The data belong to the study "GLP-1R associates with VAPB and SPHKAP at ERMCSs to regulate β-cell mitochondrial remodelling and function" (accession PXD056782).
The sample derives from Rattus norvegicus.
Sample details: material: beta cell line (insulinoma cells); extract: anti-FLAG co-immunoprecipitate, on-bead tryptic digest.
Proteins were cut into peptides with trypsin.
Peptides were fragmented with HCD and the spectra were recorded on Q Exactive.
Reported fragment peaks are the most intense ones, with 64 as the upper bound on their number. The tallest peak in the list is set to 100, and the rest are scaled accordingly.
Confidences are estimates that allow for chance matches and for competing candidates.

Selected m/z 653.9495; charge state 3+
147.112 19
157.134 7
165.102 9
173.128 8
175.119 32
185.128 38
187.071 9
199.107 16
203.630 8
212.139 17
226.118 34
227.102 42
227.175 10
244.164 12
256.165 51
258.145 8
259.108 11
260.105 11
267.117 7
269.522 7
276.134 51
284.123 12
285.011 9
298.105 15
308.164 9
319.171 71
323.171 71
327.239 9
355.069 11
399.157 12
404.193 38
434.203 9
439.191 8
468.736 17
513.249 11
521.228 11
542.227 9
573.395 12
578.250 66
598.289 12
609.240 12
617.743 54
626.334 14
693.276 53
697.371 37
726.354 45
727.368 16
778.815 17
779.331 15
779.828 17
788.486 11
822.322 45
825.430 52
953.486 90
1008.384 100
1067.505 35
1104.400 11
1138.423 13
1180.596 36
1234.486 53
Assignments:
175.12  y1 +R
319.17  y3 +GS
434.20  y4 +D
521.23  y5 +S
578.25  y6 +G
693.28  y7 +D
822.32  y8 +E
1008.38  y10 +GE
1234.49  y12 +PE
617.74  y12 2+
778.82  y15 2+ +PPQ
276.13  b2 +FQ
404.19  b3 +Q
598.29  b5 +PP
726.35  b6 +Q
259.11  b2-NH3
187.07  int. EG
199.11  int. PE-CO
226.12  int. QP
227.10  int. PE
284.12  int. PEG
323.17  int. QPP
Rank 1: FQQPPQPEGEEDGSDGSR
Est. probability: 0.99
PTMs: none
Formula: C80H118N24O34
Theoretical neutral mass: 1958.8242 Da
Matched intensity: 55%
Bond coverage: 12 of 17
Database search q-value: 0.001
Protein match: tRNA (cytosine(34)-C(5))-methyltransferase (Nsun2, D4A3S8)
Residues: 35-52
Protein's organism: Rattus norvegicus
Stretches of unproven order: F1-Q2, P7-E8, G9-E10, G16-S17